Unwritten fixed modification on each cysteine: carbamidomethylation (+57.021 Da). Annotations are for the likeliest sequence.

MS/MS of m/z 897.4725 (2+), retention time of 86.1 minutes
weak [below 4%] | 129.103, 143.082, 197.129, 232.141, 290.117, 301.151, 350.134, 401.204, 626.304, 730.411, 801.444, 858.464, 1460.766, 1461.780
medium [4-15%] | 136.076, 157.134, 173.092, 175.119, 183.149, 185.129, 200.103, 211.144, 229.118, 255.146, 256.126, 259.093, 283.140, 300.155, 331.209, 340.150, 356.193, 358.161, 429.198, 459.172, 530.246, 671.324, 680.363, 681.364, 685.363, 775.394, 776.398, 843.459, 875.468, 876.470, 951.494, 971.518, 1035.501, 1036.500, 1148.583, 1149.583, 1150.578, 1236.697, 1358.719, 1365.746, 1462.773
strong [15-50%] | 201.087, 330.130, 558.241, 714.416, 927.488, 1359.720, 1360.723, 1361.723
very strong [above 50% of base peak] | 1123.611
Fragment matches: 173.09 = a2, 175.12 = y1, 201.09 = b2, 232.14 = y2, 330.13 = b3, 331.21 = y3, 340.15 = EEV-H2O internal, 358.16 = EEV internal, 401.20 = a4, 429.20 = b4, 530.25 = a5, 558.24 = b5, 671.32 = b6, 927.49 = y9, 1123.61 = y11, 1236.70 = y12, 1365.75 = y13
First choice: AEEVEIPVPDVVADVGR [0.99]
PTMs: none | Chemical formula: C78H128N20O28 | Monoisotopic mass: 1792.9207 Da | Bond coverage: 9 of 16 | Source protein: Long-chain-fatty-acid CoA ligase (MXAN_1528, Q1DC43) | Protein positions: 1218-1234 | Neutral mass: 1792.930 Da | Stretches of unproven order: A1-E2, P7-V8, P9-D14

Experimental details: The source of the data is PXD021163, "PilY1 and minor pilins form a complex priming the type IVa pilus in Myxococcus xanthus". Species: Myxococcus xanthus DK 1622. Recorded for this sample: strain: DK1622 derivative. Protein cleavage by trypsin. The mass spectrometer was Q Exactive.